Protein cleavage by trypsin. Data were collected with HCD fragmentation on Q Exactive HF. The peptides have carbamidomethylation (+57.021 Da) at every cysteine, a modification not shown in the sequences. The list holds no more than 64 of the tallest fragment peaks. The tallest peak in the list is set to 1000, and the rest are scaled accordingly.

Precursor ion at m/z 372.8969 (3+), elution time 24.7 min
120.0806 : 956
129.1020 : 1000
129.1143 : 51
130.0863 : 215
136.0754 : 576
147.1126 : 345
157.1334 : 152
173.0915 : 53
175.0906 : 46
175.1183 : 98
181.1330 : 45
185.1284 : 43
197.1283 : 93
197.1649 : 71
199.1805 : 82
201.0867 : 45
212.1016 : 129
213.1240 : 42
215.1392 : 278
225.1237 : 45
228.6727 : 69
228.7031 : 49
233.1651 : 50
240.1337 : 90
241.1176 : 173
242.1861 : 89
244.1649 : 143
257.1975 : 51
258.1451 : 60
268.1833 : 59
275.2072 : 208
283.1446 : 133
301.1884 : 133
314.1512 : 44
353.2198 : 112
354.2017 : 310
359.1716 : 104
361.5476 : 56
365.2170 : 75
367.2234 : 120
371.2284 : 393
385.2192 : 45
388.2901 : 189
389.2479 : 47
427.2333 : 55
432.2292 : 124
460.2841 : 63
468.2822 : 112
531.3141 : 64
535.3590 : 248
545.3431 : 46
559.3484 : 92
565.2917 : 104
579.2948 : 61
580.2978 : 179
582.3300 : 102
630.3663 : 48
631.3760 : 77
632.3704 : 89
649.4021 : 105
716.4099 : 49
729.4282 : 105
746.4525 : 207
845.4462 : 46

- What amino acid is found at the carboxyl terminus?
  K = lysine.

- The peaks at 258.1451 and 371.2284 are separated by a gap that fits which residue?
  Here the gap is 113.0833, a match for leucine or isoleucine (L/I) with its residue mass of 113.0841.

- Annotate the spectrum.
  y1 (147.1126), y2 (275.2072), y3 (388.2901), y4 (535.3590), y4++ (268.1833), y5 (649.4021), y6 (746.4525), b2 (258.1451), b3 (371.2284), b4 (468.2822), y1-H2O (129.1020), y1-NH3 (130.0863), y2-H2O (257.1975), y5-NH3 (632.3704), y6-NH3 (729.4282), y6-NH3++ (365.2170), b2-H2O (240.1337), b2-NH3 (241.1176), b3-H2O (353.2198), b3-NH3 (354.2017), b5-NH3 (565.2917), precursor-NH3+++ (367.2234), internal PN (212.1016), internal LK (242.1861), internal PNF (359.1716), F immonium (120.0806)

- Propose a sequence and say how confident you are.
  1. KELPNFLKK	secure

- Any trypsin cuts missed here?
  2 skipped, after K1 and K8.

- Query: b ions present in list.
  b2, b3 and b4.